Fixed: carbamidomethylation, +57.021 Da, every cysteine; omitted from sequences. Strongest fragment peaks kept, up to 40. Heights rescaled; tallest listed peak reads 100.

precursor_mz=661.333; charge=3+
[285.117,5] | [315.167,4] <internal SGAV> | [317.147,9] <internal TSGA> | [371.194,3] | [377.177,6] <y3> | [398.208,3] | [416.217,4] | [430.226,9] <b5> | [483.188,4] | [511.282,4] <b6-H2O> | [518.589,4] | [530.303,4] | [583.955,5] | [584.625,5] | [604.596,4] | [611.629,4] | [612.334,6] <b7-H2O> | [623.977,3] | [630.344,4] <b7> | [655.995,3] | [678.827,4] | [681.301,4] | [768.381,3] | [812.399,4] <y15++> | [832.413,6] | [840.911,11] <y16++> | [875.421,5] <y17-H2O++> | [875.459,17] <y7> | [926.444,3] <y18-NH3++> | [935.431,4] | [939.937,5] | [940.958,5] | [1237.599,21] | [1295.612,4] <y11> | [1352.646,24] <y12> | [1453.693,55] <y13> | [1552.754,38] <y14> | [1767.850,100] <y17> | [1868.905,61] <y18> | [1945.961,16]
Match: ITSGAVTGGFSEQKLESDR (confident, 99%)
Modifications: none
Theoretical neutral mass: 1980.9752 Da
Cleavages seen: 10 of 18
Precursor neutral mass: 1980.977 Da

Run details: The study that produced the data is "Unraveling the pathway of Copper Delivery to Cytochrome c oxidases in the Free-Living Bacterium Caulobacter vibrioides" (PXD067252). Source species: Caulobacter vibrioides NA1000. Experimental condition: strain: NA1000; material: whole cells. Proteolysis was carried out with trypsin. The instrument was timsTOF Pro.